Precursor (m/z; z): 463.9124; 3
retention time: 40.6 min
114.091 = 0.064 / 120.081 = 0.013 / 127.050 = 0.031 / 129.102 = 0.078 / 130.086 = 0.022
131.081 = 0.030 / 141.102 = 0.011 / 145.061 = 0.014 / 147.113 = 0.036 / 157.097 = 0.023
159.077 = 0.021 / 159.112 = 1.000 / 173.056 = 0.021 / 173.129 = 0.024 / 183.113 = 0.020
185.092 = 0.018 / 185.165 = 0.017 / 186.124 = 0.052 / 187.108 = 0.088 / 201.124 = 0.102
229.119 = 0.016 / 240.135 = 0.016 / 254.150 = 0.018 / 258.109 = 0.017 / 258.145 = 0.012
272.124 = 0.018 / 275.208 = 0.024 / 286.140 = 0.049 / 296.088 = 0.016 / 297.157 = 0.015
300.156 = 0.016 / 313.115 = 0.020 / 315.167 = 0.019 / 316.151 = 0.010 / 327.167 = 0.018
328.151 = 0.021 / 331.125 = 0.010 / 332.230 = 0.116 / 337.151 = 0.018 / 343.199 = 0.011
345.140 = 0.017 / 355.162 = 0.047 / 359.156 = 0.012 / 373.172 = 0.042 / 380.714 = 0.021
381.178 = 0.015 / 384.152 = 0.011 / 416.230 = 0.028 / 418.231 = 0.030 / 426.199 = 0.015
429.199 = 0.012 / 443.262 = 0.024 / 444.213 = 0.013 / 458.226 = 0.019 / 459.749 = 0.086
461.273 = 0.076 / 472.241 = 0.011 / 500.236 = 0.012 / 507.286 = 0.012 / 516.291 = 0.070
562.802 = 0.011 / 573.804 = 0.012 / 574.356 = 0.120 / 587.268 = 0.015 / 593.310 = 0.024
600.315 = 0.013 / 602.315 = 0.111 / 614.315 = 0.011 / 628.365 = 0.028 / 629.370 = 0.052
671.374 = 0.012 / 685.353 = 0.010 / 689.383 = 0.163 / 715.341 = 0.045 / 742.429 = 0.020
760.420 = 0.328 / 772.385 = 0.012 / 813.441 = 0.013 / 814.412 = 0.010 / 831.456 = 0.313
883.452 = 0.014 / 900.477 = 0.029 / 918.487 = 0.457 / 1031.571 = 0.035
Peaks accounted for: y(1) (147.11), y(2) (275.21), y(3) (332.23), y(4) (461.27), y(5) (574.36), y(6) (689.38), y(7) (760.42), y(7)++ (380.71), y(8) (831.46), y(8)++ (416.23), y(9) (918.49), y(9)++ (459.75), y(10) (1031.57), y(10)++ (516.29), y(11)++ (573.80), y(12)++ (602.32), b(2) (187.11), b(4) (359.16), b(5) (472.24), y(1)-H2O (129.10), y(1)-NH3 (130.09), y(4)-H2O (443.26), y(6)-H2O (671.37), y(8)-H2O (813.44), y(9)-H2O (900.48), y(10)-H2O++ (507.29), y(12)-H2O++ (593.31), a(2) (159.11), internal SA-CO (131.08), internal GD-CO (145.06), internal VG (157.10), internal SA (159.08), internal GD (173.06), internal LS-CO (173.13), internal LS-H2O (183.11), internal GK (186.12), internal LS (201.12), internal DL (229.12), internal AAD (258.11), internal VGD (272.12), internal GDL (286.14), internal EGK-H2O (297.16), internal ADL (300.16), internal EGK (315.17), internal DLS (316.15), internal LSAA (343.20), internal SAAD (345.14), internal GDLS (373.17), internal ADLE (429.20)
Assignment: SVGDLSAADLEGKK
Probability: 0.99
Other contenders: none
Chemical formula: C58H100N16O23
Bonds covered: 12 of 13
Source protein: Phosphoglycerate kinase (KIW84_010283, A0A9D5B9J8)
Location: 80-93
Observed mass: 1388.715 Da
Residues the ladder does not order: S1-V2

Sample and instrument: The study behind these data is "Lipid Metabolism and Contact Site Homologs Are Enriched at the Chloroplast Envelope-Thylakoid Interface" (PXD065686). Sample from Lathyrus oleraceus. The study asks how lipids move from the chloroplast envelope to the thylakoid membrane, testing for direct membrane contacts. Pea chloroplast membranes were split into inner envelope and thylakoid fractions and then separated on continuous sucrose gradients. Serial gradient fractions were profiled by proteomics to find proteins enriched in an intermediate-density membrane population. The sample: material: chloroplast membrane fraction; extract: sucrose gradient membrane fraction, in-gel tryptic digest. Digested with trypsin. Run on Orbitrap Eclipse.